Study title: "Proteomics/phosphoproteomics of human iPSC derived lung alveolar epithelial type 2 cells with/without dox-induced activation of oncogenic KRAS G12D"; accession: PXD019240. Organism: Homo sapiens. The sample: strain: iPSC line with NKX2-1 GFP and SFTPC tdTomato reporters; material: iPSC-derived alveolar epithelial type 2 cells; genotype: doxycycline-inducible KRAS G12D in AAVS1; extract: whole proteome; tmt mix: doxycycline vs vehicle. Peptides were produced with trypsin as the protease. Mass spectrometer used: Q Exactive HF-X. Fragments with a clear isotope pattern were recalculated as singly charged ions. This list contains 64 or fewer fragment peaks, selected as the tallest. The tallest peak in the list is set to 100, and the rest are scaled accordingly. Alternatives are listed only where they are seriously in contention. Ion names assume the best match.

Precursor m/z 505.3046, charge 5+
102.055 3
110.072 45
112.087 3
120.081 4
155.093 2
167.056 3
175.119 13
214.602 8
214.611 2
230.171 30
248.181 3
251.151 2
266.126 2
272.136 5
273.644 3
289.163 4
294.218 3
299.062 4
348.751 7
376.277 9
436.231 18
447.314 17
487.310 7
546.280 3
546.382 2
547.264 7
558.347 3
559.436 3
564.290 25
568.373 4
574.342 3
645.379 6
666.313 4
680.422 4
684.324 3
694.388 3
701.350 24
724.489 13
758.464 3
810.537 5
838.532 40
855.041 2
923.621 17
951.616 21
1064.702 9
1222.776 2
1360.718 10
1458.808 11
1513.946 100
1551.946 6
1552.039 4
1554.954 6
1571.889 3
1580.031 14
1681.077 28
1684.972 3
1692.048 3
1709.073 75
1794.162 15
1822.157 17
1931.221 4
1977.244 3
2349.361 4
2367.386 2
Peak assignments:
175.12,y1 +R
289.16,y2 +N
436.23,y3 +F
564.29,y4 +Q
701.35,y5 +H
694.39,y9(2+)
1458.81,y10 +A
1571.89,y11 +L
1684.97,y12 +L
294.22,b1(2+) +(+229.16)-K(+229.16)
724.49,b2 +H
838.53,b3 +N
951.62,b4 +L
1064.70,b5 +L
568.37,b6(2+) +A
1222.78,b7 +S
1580.03,b8 +K(+229.16)
1709.07,b9 +E
855.04,b9(2+)
1822.16,b10 +I
272.14,y2-NH3
546.28,y4-H2O
547.26,y4-NH3
684.32,y5-NH3
1692.05,b9-NH3
559.44,a1
810.54,a3
923.62,a4
1552.04,a8
1681.08,a9
1794.16,a10
251.15,int. IH
266.13,int. HQ
487.31,int. K(+229.16)E
574.34,int. SK(+229.16)E
645.38,int. ASK(+229.16)E
102.06,imm E
110.07,imm H
112.09,imm R-NH3
120.08,imm F
230.17,cleaved tag
Call: (+229.16)-K(+229.16)HNLLASK(+229.16)EIHQFNR
Match confidence: very high, 99%
Competing matches: nothing close
Elemental formula: C105[13C]12H191N30[15N]3O28 | Monoisotopic mass: 2521.4850 Da | Share of listed intensity explained: 70% | Backbone bonds with an ion: 14 of 14 | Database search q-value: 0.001 | Taxon: Homo sapiens | Observed mass: 2521.487 Da | Order not shown by the fragments: none